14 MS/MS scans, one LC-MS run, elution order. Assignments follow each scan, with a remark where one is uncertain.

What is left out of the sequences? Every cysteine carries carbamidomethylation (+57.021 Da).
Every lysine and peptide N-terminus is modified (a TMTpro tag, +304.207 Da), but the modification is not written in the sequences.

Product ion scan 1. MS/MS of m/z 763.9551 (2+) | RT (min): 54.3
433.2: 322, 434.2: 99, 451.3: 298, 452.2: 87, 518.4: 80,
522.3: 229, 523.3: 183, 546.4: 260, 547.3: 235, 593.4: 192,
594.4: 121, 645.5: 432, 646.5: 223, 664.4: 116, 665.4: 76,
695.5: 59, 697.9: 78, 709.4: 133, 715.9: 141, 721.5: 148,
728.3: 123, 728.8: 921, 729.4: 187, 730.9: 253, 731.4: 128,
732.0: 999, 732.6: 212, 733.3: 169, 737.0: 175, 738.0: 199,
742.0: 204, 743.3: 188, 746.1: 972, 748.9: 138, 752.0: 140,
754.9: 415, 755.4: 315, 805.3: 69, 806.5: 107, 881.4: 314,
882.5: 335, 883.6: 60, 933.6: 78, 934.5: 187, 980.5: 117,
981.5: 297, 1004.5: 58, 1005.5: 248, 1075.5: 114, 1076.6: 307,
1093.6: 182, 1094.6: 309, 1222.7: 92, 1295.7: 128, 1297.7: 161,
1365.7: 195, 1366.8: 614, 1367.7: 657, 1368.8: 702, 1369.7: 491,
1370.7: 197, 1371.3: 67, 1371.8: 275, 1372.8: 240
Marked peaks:
451.3  y_1
522.3  y_2
593.4  y_3
664.4  y_4
721.5  y_5
881.4  y_6
980.5  y_7
1093.6  y_8
433.2  b_1
546.4  b_2
645.5  b_3
805.3  b_4
933.6  b_6
1004.5  b_7
1075.5  b_8
1076.6  y_8-NH3
518.4  a_2
755.4  precursor-NH3^2
452.2  y_1 13C
646.5  b_3 13C
First choice: QIVCGAAAK selected as M+1, near certain, 99%
Source protein: Purple acid phosphatase (KY5_7329, A0A291QLD8)
Species: Streptomyces formicae
Observed mass: 1525.896 Da (M+1 peak)
Residues whose order the peaks leave open: none

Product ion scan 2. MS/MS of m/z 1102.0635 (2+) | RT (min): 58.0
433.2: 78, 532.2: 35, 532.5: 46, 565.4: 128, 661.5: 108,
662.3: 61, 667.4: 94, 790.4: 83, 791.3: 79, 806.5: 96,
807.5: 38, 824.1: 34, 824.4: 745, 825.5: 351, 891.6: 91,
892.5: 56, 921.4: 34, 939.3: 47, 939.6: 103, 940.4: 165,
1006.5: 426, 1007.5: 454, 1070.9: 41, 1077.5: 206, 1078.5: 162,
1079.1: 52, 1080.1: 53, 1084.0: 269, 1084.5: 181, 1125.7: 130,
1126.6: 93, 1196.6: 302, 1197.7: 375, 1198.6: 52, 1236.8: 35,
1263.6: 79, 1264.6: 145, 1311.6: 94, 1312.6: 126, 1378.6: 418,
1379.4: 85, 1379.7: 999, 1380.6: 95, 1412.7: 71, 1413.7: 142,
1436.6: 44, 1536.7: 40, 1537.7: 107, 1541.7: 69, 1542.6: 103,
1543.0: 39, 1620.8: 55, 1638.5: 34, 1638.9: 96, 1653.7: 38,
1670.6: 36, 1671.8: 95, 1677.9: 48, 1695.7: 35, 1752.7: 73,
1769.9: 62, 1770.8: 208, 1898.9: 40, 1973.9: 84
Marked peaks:
565.4  y_3
824.4  y_6
939.6  y_7
1125.7  y_8
1196.6  y_9
1311.6  y_10
1412.7  y_11
1541.7  y_12
1670.6  y_13
1769.9  y_14
433.2  b_1
532.5  b_2
661.5  b_3
790.4  b_4
891.6  b_5
1006.5  b_6
1077.5  b_7
1263.6  b_8
1378.6  b_9
1536.7  b_11
806.5  y_6-H2O
921.4  y_7-H2O
1653.7  y_13-NH3
1752.7  y_14-NH3
1620.8  b_12-NH3
1677.9  b_13-NH3
825.5  y_6 13C
892.5  b_5 13C
1078.5  b_7 13C
1126.6  y_8 13C
First choice: QVEETDAWDGTTGGK selected as M+1, near certain, 98%
Source protein: Probable M18 family aminopeptidase 2 (apeB, A0A291QBS8)
Species: Streptomyces formicae
Observed mass: 2202.112 Da (M+1 peak)
Residues whose order the peaks leave open: G10-T11, G13-K15

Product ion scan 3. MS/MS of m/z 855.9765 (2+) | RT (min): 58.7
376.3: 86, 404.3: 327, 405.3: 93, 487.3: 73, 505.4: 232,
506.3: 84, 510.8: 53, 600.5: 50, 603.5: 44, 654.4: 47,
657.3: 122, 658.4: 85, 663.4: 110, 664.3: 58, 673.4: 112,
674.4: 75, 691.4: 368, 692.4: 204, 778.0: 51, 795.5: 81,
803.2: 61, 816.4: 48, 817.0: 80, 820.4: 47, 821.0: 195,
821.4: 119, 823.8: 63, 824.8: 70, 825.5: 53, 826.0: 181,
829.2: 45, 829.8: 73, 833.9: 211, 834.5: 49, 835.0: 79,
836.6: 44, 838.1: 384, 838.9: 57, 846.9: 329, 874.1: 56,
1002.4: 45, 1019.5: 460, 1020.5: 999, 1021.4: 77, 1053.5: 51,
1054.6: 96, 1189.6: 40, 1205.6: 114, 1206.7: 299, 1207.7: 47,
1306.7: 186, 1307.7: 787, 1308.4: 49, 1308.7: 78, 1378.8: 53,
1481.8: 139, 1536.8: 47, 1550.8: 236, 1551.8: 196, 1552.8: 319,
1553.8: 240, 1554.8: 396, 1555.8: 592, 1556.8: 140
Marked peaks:
600.5  y_6
657.3  y_7
1019.5  y_11
1205.6  y_12
603.5  y_12^2
505.4  b_2
691.4  b_3
1053.5  b_7
1207.7  b_9
834.5  y_9-NH3
487.3  b_2-H2O
673.4  b_3-H2O
1189.6  b_9-H2O
376.3  a_1
663.4  a_3
404.3  y_4 or b_1
1306.7  b_10 or y_13
846.9  precursor-H2O^2
506.3  b_2 13C
692.4  b_3 13C
First choice: VTWPAGHGPVAGTR selected as M+1, near certain, 99%
Source protein: Acyl carrier protein (KY5_7991, A0A291QMS7)
Species: Streptomyces formicae
Observed mass: 1709.938 Da (M+1 peak)
Residues whose order the peaks leave open: V1-T2, P4-H7, V10-R14

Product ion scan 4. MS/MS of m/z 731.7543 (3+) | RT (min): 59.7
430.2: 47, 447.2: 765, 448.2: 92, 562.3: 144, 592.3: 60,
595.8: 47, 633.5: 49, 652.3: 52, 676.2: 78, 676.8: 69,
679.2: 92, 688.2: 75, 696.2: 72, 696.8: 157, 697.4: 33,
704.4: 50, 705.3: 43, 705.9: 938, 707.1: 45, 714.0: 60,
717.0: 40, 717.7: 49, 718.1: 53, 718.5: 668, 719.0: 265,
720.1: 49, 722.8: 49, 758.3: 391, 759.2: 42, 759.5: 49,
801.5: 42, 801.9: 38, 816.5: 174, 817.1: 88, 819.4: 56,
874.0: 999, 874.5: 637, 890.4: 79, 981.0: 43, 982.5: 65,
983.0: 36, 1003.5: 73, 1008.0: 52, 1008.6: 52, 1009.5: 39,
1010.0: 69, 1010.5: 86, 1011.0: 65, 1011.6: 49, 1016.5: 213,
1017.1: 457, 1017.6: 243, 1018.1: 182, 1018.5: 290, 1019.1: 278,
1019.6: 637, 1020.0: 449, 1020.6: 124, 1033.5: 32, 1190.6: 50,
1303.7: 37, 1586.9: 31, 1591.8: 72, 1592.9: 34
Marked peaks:
447.2  y_4
562.3  y_5
758.3  y_7
1190.6  y_8
595.8  y_8^2
1303.7  y_9
652.3  y_9^2
592.3  b_3
819.4  b_5
890.4  b_6
1003.5  b_7
718.5  b_8^2
816.5  b_10^2
874.0  b_11^2
1010.5  b_14^2
430.2  y_4-NH3
679.2  y_10-H2O^2 or y_10-NH3^2
448.2  y_4 13C
759.2  y_7 13C
First choice: SAENLALKPVN[+0.9840]GTNR, near certain, 98%
Mass error: +0.0 ppm
Source protein: Putative secreted protein (KY5_0172, A0A291Q0G6)
Species: Streptomyces formicae
Observed mass: 2192.241 Da
Residues whose order the peaks leave open: S1-E3, N4-L5, P9-V10, G12-N14

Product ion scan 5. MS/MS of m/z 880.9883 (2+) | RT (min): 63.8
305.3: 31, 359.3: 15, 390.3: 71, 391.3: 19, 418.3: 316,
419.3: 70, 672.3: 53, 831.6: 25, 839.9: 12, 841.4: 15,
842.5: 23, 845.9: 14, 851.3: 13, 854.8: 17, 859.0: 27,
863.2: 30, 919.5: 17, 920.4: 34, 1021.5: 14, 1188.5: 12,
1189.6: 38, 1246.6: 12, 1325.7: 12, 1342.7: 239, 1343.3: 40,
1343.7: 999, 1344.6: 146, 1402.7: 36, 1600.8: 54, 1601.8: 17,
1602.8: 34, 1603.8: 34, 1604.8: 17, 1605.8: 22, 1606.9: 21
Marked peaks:
359.3  y_3
1342.7  y_13
672.3  y_13^2
418.3  b_1
920.4  b_7-H2O
390.3  a_1
419.3  b_1 13C
First choice: IPGPATPYQGDIAR selected as M+1, likely, 65%; alternatively IPGPATPYQ[+0.9840]GDIAR, long shot, 10%; alternatively another sequence or form, long shot, 25%
Deamidation and a 13C precursor both add about 1 Da.
Observed mass: 1759.962 Da (M+1 peak)

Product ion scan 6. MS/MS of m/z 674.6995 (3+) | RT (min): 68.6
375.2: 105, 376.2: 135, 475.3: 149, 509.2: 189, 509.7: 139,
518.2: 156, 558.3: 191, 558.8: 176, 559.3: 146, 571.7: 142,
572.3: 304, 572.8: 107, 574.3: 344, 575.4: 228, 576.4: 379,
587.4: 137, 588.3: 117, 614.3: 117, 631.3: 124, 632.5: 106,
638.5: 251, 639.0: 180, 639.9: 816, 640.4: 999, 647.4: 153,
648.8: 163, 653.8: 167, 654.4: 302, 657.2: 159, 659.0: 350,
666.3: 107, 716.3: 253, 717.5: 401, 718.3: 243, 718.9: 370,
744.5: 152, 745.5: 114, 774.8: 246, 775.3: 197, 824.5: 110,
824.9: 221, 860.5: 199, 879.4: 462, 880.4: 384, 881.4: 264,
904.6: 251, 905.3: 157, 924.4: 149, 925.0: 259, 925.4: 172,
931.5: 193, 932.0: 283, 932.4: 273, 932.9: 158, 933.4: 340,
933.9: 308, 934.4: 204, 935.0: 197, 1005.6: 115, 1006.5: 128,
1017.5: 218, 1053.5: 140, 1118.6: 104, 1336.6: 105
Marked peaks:
375.2  y_3
587.4  y_5
716.3  y_6
879.4  y_7
509.2  y_8^2
376.2  b_1
475.3  b_2
574.3  b_3
744.5  b_5
904.6  b_6
1005.6  b_7
572.3  b_8^2
653.8  b_9^2
774.8  b_11^2
924.4  b_14^2
First choice: AVVLGCTHYELVAER selected as M+1, near certain, 98%
Observed mass: 2021.077 Da (M+1 peak)
Residues whose order the peaks leave open: L4-G5, A13-E14

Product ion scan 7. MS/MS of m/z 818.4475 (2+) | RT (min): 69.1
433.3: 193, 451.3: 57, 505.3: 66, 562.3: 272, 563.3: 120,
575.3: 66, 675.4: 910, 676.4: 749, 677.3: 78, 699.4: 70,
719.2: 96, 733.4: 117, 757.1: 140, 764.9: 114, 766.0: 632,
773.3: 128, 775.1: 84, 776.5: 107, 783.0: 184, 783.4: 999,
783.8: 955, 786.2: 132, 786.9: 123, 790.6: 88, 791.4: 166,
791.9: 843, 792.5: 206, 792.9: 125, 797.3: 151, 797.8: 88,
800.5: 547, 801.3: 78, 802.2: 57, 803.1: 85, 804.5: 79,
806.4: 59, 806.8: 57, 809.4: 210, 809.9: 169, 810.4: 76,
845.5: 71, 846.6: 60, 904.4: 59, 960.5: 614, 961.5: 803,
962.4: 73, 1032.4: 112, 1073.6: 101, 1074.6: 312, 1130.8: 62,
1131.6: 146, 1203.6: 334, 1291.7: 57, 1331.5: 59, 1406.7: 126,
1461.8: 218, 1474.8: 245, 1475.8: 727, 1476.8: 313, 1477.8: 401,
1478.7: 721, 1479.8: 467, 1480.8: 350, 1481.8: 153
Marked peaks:
505.3  y_4
675.4  y_6
960.5  y_9
1073.6  y_10
563.3  b_2
733.4  b_4
961.5  b_6
1032.4  b_7
1131.6  b_8
1291.7  b_9
1461.8  b_11
773.3  y_7-NH3
809.4  precursor-H2O^2
962.4  b_6 13C
First choice: Q[+0.9840]ELGIDAVCAVR, toss-up, 50%; alternatively another sequence or form, toss-up, 50%
Observed mass: 1634.880 Da

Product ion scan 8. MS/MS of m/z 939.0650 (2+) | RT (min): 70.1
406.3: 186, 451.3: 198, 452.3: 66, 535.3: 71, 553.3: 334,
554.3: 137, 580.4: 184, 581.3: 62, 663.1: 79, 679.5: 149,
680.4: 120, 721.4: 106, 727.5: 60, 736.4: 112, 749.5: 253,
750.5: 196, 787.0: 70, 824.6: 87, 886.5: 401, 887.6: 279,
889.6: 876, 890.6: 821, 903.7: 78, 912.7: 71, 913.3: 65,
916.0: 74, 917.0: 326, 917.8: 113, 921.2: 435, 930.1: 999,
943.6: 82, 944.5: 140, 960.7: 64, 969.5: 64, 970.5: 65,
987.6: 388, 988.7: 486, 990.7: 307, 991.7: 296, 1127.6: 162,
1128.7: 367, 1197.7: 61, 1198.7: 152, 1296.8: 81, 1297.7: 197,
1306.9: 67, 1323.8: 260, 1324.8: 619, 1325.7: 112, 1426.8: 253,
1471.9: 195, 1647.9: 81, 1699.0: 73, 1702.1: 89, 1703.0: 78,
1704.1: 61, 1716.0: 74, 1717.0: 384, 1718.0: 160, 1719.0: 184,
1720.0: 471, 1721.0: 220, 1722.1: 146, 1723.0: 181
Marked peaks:
451.3  y_1
580.4  y_2
679.5  y_3
889.6  y_5
990.7  y_6
1127.6  y_7
1323.8  y_9
406.3  b_1
553.3  b_2
749.5  b_4
886.5  b_5
987.6  b_6
1197.7  b_8
1296.8  b_9
535.3  b_2-H2O
969.5  b_6-H2O
970.5  b_6-NH3
721.4  a_4
452.3  y_1 13C
554.3  b_2 13C
581.3  y_2 13C
887.6  b_5 13C
First choice: TFPVHTPIVEK selected as M+1, near certain, 99%
Source protein: Large ribosomal subunit protein bL19 (rplS, A0A291QGZ9)
Species: Streptomyces formicae
Observed mass: 1876.115 Da (M+1 peak)
Residues whose order the peaks leave open: P3-V4, P7-I8

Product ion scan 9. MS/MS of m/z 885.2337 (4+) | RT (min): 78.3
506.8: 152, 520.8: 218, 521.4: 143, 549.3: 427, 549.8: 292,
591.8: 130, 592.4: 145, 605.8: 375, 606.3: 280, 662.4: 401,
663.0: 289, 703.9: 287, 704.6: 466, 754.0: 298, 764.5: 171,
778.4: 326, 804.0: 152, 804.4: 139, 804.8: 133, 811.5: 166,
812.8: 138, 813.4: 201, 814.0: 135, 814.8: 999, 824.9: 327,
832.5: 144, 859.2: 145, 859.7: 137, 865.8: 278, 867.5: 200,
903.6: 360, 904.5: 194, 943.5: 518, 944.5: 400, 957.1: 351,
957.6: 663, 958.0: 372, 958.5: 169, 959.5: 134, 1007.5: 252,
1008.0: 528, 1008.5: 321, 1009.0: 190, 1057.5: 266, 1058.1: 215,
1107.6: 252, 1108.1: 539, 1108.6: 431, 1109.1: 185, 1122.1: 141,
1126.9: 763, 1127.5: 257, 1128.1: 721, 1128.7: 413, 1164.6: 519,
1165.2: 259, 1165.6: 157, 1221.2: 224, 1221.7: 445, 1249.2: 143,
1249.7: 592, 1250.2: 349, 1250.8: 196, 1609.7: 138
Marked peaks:
943.5  y_8
957.1  y_13^2
1008.0  y_14^2
1057.5  y_15^2
1108.1  y_16^2
1164.6  y_17^2
1249.7  y_19^2
704.6  b_4
832.5  b_6
903.6  b_7
520.8  b_8^2
549.3  b_9^2
605.8  b_10^2
662.4  b_11^2
813.4  b_14^2
865.8  b_19^3
1122.1  b_26^3
804.0  b_14-H2O^2
904.5  b_7 13C
944.5  y_8 13C
First choice: AAEQAGAHGLLTVTPYYNKPPQEGLFR selected as M+1, toss-up, 55%; alternatively AAEQAGAHGLLTVTPYYN[+0.9840]KPPQEGLFR, long shot, 20%; alternatively AAEQAGAHGLLTVTPYYNKPPQ[+0.9840]EGLFR, long shot, 15%
Deamidation and a 13C precursor both add about 1 Da.
Source protein: 4-hydroxy-tetrahydrodipicolinate synthase (dapA, A0A291QGG1)
Species: Streptomyces formicae
Observed mass: 3536.906 Da (M+1 peak)

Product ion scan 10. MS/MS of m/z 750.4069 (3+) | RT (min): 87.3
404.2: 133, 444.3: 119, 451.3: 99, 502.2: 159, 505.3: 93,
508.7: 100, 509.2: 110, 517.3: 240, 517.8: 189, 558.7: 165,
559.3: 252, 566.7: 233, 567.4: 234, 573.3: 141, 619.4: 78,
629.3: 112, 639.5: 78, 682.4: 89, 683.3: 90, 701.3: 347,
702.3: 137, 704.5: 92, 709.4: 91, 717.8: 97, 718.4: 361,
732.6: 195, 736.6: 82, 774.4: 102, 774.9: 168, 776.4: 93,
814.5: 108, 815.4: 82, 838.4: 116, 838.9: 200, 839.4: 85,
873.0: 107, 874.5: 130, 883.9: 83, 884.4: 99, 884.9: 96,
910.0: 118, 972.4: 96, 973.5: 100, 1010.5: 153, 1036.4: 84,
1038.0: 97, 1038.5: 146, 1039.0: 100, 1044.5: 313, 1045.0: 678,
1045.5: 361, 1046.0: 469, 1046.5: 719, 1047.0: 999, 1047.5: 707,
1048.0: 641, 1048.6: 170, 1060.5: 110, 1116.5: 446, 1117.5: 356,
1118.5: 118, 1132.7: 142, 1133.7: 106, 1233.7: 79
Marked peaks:
502.2  y_5
573.3  y_6
701.3  y_7
814.5  y_8
972.4  y_10
505.3  b_2
444.3  b_5^2
682.4  b_9^2
717.8  b_10^2
774.9  b_11^2
838.4  b_12^2
910.0  b_14^2
702.3  y_7 13C
First choice: AERPEELFSAIQAAAQGR selected as M+1, likely, 70%; alternatively AERPEELFSAIQ[+0.9840]AAAQGR, long shot, 15%
Deamidation and a 13C precursor both add about 1 Da.
Source protein: Response regulatory protein (KY5_3697, A0A291QB76)
Species: Streptomyces formicae
Observed mass: 2248.199 Da (M+1 peak)

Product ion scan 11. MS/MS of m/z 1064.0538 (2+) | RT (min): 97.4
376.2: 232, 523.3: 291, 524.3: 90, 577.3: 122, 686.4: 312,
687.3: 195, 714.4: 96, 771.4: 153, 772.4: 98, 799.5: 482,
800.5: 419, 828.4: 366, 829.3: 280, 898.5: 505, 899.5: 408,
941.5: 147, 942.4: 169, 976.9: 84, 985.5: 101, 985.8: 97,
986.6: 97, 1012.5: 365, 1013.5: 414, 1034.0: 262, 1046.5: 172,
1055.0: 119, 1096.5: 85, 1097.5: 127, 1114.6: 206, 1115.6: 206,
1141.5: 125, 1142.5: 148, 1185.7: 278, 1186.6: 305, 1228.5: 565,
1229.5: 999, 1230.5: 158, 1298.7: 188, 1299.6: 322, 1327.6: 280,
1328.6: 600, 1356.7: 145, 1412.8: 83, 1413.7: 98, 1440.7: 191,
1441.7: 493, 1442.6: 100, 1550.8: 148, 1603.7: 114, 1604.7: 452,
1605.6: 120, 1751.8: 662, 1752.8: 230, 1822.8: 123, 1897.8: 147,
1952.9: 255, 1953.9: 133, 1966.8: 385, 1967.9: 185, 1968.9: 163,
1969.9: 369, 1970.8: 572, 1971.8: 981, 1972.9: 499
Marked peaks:
577.3  y_4
714.4  y_5
771.4  y_6
828.4  y_7
941.5  y_8
1012.5  y_9
1141.5  y_10
1228.5  y_11
1327.6  y_12
1440.7  y_13
1603.7  y_14
376.2  b_1
523.3  b_2
686.4  b_3
799.5  b_4
898.5  b_5
985.5  b_6
1114.6  b_7
1185.7  b_8
1298.7  b_9
1412.8  b_11
1822.8  b_14
1096.5  b_7-H2O
524.3  b_2 13C
772.4  y_6 13C
First choice: AFYLVSEALGGHSWER selected as M+1, near certain, 99%
Source protein: Neutral metalloproteinase (KY5_2644, A0A291Q7R8)
Species: Streptomyces formicae
Observed mass: 2126.093 Da (M+1 peak)
Residues whose order the peaks leave open: S13-W14, E15-R16

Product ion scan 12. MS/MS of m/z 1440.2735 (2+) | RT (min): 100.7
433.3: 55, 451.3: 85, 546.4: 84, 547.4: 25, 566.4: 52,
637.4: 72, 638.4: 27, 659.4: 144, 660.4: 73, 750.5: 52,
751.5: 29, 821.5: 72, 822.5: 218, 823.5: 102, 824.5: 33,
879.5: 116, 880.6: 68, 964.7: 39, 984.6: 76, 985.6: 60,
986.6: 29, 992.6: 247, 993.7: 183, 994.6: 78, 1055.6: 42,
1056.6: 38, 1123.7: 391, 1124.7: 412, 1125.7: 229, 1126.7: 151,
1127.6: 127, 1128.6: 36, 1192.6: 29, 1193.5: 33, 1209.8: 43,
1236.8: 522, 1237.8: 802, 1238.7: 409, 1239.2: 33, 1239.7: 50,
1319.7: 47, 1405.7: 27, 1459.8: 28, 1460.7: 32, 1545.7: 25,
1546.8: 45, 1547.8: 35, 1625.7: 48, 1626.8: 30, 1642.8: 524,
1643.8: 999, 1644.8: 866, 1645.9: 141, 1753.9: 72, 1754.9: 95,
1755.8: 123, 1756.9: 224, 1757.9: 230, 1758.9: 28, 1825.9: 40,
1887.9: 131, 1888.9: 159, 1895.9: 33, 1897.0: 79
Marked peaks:
451.3  y_1
566.4  y_2
637.4  y_3
750.5  y_4
821.5  y_5
984.6  y_6
1055.6  y_7
1126.7  y_8
1545.7  y_12
1642.8  y_13
1755.8  y_14
433.3  b_1
546.4  b_2
659.4  b_3
822.5  b_4
879.5  b_5
992.6  b_6
1123.7  b_7
1236.8  b_8
1625.7  y_13-NH3
1459.8  b_11-H2O
964.7  a_6
547.4  b_2 13C
638.4  y_3 13C
660.4  b_3 13C
751.5  y_4 13C
823.5  b_4 13C
880.6  b_5 13C
985.6  y_6 13C
993.7  b_6 13C
1127.6  y_8 13C
1626.8  y_13-NH3 13C
First choice: QLLYGLMLPSGCDAAYALADK selected as M+1, near certain, 99%
Observed mass: 2878.532 Da (M+1 peak)
Residues whose order the peaks leave open: S10-D13

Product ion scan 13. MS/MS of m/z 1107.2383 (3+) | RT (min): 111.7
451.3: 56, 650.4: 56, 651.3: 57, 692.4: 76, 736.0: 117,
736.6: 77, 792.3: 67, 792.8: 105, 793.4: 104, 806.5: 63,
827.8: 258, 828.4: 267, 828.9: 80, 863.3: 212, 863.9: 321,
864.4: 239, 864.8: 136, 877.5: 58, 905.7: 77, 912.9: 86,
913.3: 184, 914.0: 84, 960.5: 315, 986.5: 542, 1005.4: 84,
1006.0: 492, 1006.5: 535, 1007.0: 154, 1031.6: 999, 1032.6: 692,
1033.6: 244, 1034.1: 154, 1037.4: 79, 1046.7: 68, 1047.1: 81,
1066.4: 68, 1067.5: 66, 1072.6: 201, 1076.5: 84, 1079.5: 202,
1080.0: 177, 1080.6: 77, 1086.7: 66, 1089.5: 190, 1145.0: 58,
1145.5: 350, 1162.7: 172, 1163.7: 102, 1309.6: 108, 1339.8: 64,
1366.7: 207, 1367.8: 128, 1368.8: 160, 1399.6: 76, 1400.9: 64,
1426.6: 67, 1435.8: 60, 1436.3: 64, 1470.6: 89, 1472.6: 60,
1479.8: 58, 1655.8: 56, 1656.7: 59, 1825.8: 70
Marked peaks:
451.3  y_1
692.4  y_4
1031.6  y_7
1162.7  y_8
1309.6  y_9
1366.7  y_10
651.3  b_2
1470.6  b_10
736.0  b_10^2
827.8  b_12^2
863.3  b_13^2
913.3  b_14^2
1005.4  b_16^2
1079.5  b_17^2
1032.6  y_7 13C
1163.7  y_8 13C
1367.8  y_10 13C
First choice: WCPGCGDYAVLAAVQGFMPELGLAK selected as M+1, very likely, 90%
Source protein: 2-oxoglutarate oxidoreductase, beta subunit (KY5_4743c, A0A291QDI2)
Species: Streptomyces formicae
Observed mass: 3318.693 Da (M+1 peak)
Residues whose order the peaks leave open: W1-C2, P3-V10, L11-A12, P19-L21, G22-A24

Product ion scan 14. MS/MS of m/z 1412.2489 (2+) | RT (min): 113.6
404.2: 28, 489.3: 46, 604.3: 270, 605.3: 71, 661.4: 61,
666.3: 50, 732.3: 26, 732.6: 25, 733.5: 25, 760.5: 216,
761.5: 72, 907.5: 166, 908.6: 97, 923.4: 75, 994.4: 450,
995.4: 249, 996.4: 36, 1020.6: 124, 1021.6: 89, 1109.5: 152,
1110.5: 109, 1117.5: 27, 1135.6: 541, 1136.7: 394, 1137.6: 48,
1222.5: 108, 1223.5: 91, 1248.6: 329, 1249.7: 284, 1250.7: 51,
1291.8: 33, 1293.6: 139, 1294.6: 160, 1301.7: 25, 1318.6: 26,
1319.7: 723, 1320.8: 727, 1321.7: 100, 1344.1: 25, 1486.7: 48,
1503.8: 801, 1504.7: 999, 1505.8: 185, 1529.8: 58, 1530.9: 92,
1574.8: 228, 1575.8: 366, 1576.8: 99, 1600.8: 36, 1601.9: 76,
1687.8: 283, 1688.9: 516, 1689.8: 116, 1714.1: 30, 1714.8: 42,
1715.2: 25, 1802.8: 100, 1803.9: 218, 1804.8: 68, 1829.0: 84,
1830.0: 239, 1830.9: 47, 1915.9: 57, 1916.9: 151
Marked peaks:
404.2  y_4
666.3  y_6
923.4  y_9
994.4  y_10
1109.5  y_11
1222.5  y_12
1293.6  y_13
1503.8  y_15
1574.8  y_16
1687.8  y_17
1802.8  y_18
1915.9  y_19
489.3  b_2
604.3  b_3
661.4  b_4
760.5  b_5
907.5  b_6
1020.6  b_7
1135.6  b_8
1248.6  b_9
1319.7  b_10
1529.8  b_12
1600.8  b_13
1714.1  b_14
1829.0  b_15
1486.7  y_15-NH3
1117.5  b_8-H2O
1301.7  b_10-H2O
732.6  a_5
1291.8  a_10
605.3  b_3 13C
761.5  b_5 13C
908.6  b_6 13C
995.4  y_10 13C
1021.6  b_7 13C
1110.5  y_11 13C
1136.7  b_8 13C
1223.5  y_12 13C
1249.7  b_9 13C
1320.8  b_10 13C
First choice: ALDGVFLDLAPIALDAGAEFDSAAR selected as M+1, near certain, 99%
Source protein: Methylmalonyl-CoA mutase (KY5_0405, A0A291Q1M1)
Species: Streptomyces formicae
Observed mass: 2822.483 Da (M+1 peak)
Residues whose order the peaks leave open: A1-L2, P11-I12, G17-E19, F20-D21, S22-R25

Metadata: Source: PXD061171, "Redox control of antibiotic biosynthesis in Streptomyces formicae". Species sampled: Streptomyces formicae. Conditions of this sample: material: whole-cell biomass; medium: SFM agar; time: 5 days growth. Protease used: trypsin. Instrument: Orbitrap Eclipse; fragmentation: CID. Expect fragment mass errors of up to 0.5 m/z.